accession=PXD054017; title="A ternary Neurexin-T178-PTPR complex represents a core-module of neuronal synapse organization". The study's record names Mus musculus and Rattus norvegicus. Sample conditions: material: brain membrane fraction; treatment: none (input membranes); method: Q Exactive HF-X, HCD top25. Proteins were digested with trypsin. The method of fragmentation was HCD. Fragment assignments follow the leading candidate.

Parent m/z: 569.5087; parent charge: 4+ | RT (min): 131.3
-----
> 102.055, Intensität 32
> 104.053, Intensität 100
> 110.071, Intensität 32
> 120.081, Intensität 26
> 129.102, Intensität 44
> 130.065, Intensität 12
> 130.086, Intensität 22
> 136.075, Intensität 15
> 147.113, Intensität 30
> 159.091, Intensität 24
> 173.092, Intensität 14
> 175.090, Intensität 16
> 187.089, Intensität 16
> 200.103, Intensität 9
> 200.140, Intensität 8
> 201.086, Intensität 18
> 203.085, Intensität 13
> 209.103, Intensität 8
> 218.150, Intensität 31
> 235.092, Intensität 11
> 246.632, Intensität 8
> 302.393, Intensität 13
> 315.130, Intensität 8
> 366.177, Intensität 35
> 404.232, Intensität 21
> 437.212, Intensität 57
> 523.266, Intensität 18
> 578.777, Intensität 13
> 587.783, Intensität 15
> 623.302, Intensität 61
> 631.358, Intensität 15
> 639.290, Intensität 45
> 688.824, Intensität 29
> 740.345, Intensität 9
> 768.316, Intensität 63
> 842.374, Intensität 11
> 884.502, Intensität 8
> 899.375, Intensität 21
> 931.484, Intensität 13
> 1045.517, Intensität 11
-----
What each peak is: 102.055 imm E; 104.053 imm M; 110.071 imm H; 129.102 y1-H2O; 130.086 y1-NH3; 136.075 imm Y; 147.113 y1; 159.091 imm W; 173.092 AE-CO internal; 175.090 AM-CO internal; 200.140 y2-H2O; 201.086 AE internal; 203.085 AM internal; 209.103 HA internal; 218.150 y2; 315.130 AEN internal; 366.177 b3; 404.232 y3; 437.212 b4; 523.266 y8 2+; 578.777 y9-H2O 2+; 587.783 y9 2+; 623.302 y10 2+; 631.358 y5; 639.290 b6; 688.824 y11 2+; 899.375 b8; 931.484 y7; 1045.517 y8
Leading candidate: DLHAMAEMMAENYHNIWAK
Assignment confidence: confident, 99%
Mods: none; Elemental formula: C99H147N27O29S3; Error: +1.6 ppm; Matched intensity: 81%; Neutral mass: 2274.006 Da